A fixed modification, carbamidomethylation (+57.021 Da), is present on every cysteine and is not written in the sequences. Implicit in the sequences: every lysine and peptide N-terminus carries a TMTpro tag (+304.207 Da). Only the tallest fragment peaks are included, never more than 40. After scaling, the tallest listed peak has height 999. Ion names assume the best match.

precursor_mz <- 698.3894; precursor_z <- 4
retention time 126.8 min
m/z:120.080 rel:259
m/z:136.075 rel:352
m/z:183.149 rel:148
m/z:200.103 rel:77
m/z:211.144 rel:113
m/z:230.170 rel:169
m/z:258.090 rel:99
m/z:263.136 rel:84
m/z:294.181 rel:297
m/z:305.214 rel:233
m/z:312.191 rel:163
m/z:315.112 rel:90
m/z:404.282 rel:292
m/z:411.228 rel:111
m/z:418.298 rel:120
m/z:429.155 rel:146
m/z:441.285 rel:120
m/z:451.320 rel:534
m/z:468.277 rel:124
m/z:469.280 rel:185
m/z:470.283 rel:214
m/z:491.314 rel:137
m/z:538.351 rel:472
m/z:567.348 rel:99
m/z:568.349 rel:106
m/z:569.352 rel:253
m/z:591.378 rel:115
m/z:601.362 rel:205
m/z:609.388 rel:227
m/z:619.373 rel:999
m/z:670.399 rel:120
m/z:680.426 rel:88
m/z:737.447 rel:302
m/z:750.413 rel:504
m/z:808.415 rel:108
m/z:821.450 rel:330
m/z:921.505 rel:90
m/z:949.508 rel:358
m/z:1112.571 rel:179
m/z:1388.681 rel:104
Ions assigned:
| m/z | ion |
|---|---|
| 451.320 | y1+ +K |
| 538.351 | y2+ +S |
| 609.388 | y3+ +A |
| 680.426 | y4+ +A |
| 737.447 | y5+ +G |
| 404.282 | b1+ +V |
| 491.314 | b2+ +S |
| 619.373 | b3+ +Q |
| 750.413 | b4+ +M |
| 821.450 | b5+ +A |
| 949.508 | b6+ +Q |
| 1112.571 | b7+ +Y |
| 1388.681 | b9+ +FE |
| 601.362 | b3-H2O+ |
| 591.378 | a3+ |
| 183.149 | internal PL-CO |
| 200.103 | internal AQ |
| 211.144 | internal PL |
| 294.181 | internal PLT-H2O |
| 312.191 | internal PLT |
| 567.348 | internal PLTLAA |
| 120.080 | imm(F) |
| 136.075 | imm(Y) |
| 305.214 | tag ion |
Peptide matches:
1. VSQMAQYFEPLTLAAVGAASK	99%
Backbone bonds with an ion: 13 of 20
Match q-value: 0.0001
Taxon: Mus musculus
Measured neutral mass: 2789.528 Da

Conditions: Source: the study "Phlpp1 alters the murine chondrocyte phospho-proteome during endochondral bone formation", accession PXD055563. Organism of origin: Mus musculus. Conditions of this sample: material: chondrocytes; extract: total protein (unenriched); fraction: 08. Digestion was done with trypsin. The instrument in this experiment was Orbitrap Fusion Lumos.